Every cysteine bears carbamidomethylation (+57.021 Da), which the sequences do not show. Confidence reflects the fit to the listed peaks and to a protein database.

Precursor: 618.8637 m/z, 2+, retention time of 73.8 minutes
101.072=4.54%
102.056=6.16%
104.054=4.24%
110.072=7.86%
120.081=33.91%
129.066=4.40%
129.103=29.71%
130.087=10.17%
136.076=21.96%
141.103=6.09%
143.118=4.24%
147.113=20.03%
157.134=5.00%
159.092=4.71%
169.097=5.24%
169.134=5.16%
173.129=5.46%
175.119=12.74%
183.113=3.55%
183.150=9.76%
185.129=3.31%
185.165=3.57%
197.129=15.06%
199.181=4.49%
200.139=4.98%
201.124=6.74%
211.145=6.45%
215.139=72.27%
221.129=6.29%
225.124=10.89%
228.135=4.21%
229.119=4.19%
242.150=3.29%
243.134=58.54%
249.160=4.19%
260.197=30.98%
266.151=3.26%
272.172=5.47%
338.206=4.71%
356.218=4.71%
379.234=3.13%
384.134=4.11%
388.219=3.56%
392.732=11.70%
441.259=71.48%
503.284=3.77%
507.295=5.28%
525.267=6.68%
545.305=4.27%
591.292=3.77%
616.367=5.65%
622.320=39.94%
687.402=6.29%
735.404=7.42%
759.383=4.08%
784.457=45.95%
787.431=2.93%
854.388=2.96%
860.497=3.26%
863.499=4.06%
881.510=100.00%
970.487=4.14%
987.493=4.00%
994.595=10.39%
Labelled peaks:
ion	m/z
y1	147.113
y2	260.197
y4	503.284
y5	616.367
y6	687.402
y7	784.457
y7++	392.732
y8	881.510
y8++	441.259
y9	994.595
b2	243.134
b3	356.218
y1-H2O	129.103
y1-NH3	130.087
y8-H2O	863.499
b2-H2O	225.124
b3-H2O	338.206
a1	102.056
a2	215.139
internal-PA-CO	141.103
internal-AL-CO	157.134
internal-PA	169.097
internal-LP-CO	183.150
internal-AL	185.129
internal-DI-CO	201.124
internal-LP	211.145
internal-DI	229.119
internal-LQ	242.150
internal-PPA	266.151
internal-LPPA	379.234
internal-PPALQ	507.295
internal-PALQD	525.267
internal-PPALQD	622.320
imm. Q	101.072
Peptide: EILPPALQDIK (99%)
Formula: C57H97N13O17 | Calculated monoisotopic mass: 1235.7125 Da | Error: +0.2 ppm | From protein: Nesprin-2 (SYNE2, Q8WXH0) | Order not shown by the fragments: E1-I2, Q8-D9

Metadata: Material from Homo sapiens was analysed. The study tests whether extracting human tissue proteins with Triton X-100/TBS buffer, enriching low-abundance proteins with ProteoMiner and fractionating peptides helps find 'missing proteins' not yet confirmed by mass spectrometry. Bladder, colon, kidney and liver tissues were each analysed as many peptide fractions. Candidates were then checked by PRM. Sample conditions: material: bladder tissue; method: LC-MS/MS, Q Exactive HF. Fragmentation method: HCD.